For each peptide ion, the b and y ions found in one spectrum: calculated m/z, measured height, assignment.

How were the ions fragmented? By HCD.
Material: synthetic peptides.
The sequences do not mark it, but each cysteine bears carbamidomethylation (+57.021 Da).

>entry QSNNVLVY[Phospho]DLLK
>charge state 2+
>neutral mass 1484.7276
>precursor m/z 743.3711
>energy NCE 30
147.113 | 10% "y1"
216.098 | 6% "b2"
260.197 | 9% "y2"
373.281 | 6% "y3"
444.184 | 2% "b4"
488.308 | 6% "y4"
543.252 | 3% "b5"
731.338 | 35% "y5"
830.406 | 41% "y6"
943.490 | 100% "y7"
1042.558 | 17% "y8"
1156.601 | 7% "y9"
1270.644 | 9% "y10"
1357.676 | 2% "y11"

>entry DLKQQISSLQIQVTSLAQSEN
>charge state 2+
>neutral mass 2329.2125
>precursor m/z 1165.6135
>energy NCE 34
133.061 | 18% "y1"
229.118 | 12% "b2"
349.135 | 59% "y3"
357.213 | 24% "b3"
477.194 | 59% "y4"
485.272 | 53% "b4"
548.231 | 59% "y5"
571.314 | 18% "b10(2+)"
613.330 | 76% "b5"
627.856 | 29% "b11(2+)"
691.886 | 29% "b12(2+)"
726.414 | 100% "b6"
741.420 | 24% "b13(2+)"
748.347 | 18% "y7"
791.944 | 24% "b14(2+)"
813.446 | 41% "b7"
849.395 | 18% "y8"
900.479 | 18% "b8"
1013.563 | 35% "b9"
1141.621 | 71% "b10"
1254.705 | 35% "b11"
1382.764 | 29% "b12"

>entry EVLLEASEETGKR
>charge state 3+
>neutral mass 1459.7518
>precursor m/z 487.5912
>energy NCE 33
175.119 | 27% "y1"
229.118 | 44% "b2"
231.145 | 3% "y4(2+)"
295.666 | 4% "y5(2+)"
303.214 | 4% "y2"
342.202 | 8% "b3"
360.188 | 12% "y6(2+)"
360.235 | 23% "y3"
403.704 | 59% "y7(2+)"
439.222 | 99% "y8(2+)"
461.283 | 47% "y4"
503.744 | 100% "y9(2+)"
560.286 | 72% "y10(2+)"
590.326 | 46% "y5"
616.828 | 23% "y11(2+)"
719.368 | 29% "y6"
806.400 | 56% "y7"
877.437 | 59% "y8"
1006.480 | 36% "y9"
1119.564 | 4% "y10"